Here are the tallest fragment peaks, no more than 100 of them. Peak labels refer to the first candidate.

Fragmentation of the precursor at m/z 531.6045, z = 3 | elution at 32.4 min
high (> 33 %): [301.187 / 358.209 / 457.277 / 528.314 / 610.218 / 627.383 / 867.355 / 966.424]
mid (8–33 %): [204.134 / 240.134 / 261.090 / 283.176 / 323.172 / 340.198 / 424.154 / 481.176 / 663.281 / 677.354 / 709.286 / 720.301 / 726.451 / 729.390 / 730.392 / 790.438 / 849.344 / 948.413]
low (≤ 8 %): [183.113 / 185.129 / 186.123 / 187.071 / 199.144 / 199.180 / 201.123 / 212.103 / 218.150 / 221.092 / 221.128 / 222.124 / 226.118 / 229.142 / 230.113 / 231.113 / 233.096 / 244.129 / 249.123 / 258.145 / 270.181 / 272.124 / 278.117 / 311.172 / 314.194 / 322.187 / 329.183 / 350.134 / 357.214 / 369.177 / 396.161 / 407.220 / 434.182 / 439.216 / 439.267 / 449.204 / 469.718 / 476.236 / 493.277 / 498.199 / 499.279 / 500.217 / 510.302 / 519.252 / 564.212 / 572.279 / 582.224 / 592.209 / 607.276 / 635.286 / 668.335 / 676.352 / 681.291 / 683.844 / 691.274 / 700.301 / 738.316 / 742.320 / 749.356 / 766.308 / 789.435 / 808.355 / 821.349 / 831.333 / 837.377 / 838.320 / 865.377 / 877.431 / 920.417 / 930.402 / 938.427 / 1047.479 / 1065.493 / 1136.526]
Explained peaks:
204.13 → y2 +GK
301.19 → y3 +P
358.21 → y4 +G
457.28 → y5 +V
229.14 → y5++
528.31 → y6 +A
627.38 → y7 +V
314.19 → y7++
726.45 → y8 +V
668.34 → y13++
258.15 → b2 +EK
681.29 → b5 +PM(diox)Y
738.32 → b6 +G
867.36 → b7 +E
434.18 → b7++
966.42 → b8 +V
1065.49 → b9 +V
1136.53 → b10 +A
186.12 → y2-H2O
283.18 → y3-H2O
340.20 → y4-H2O
240.13 → b2-H2O
500.22 → b4-H2O
663.28 → b5-H2O
720.30 → b6-H2O
849.34 → b7-H2O
948.41 → b8-H2O
1047.48 → b9-H2O
938.43 → a8
187.07 → GE internal
199.14 → VV internal
212.10 → GPG internal
221.09 → YG internal
233.10 → PM(diox)-CO internal
261.09 → PM(diox) internal
270.18 → VVA internal
311.17 → VGPG internal
350.13 → YGE internal
424.15 → PM(diox)Y internal
449.20 → YGEV internal
481.18 → PM(diox)YG internal
610.22 → PM(diox)YGE internal
709.29 → PM(diox)YGEV internal
Shortlist:
  EKPM(diox)YGEVVAVGPGK, probability 0.80
  something else, probability 0.20
Measured neutral mass: 1591.792 Da

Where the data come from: The specimen is from Chlorobaculum tepidum TLS. Conditions of this sample: material: extracellular sulfur globules; time: 20 hours post incubation. Enzymatic digestion was performed using trypsin. The experiment used HCD for fragmentation.